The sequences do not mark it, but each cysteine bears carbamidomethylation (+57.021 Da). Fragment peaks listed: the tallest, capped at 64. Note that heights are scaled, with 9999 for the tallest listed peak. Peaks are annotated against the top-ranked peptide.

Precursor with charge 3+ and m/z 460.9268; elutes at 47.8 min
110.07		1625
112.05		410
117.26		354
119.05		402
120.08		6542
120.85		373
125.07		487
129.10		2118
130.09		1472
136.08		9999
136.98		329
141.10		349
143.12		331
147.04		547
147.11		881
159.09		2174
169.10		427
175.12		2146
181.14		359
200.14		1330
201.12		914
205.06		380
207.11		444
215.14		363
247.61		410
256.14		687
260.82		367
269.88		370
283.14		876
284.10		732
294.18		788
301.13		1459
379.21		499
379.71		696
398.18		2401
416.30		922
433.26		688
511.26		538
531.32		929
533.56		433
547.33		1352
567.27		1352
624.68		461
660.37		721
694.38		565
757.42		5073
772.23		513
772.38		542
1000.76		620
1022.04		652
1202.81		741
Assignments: 159.09 -> imm. W; 175.12 -> y1; 200.14 -> y3-NH3^2+; 379.21 -> y6^2+; 398.18 -> internal PWN; 416.30 -> y3; 511.26 -> b4; 531.32 -> y4; 660.37 -> y5; 757.42 -> y6
What it could be:
#1 LPWNIPEDLKR	0.99
Modifications: none
Precursor mass error: +1.8 ppm
Intensity explained: 28%
Neutral mass: 1379.759 Da
Stretches of unproven order: L1-N4, L9-K10

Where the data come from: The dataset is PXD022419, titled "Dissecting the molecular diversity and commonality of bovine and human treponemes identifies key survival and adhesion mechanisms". Sample conditions: organism: Treponema pedis; material: cell pellet. The proteins were cleaved with trypsin. Instrument used: Q Exactive.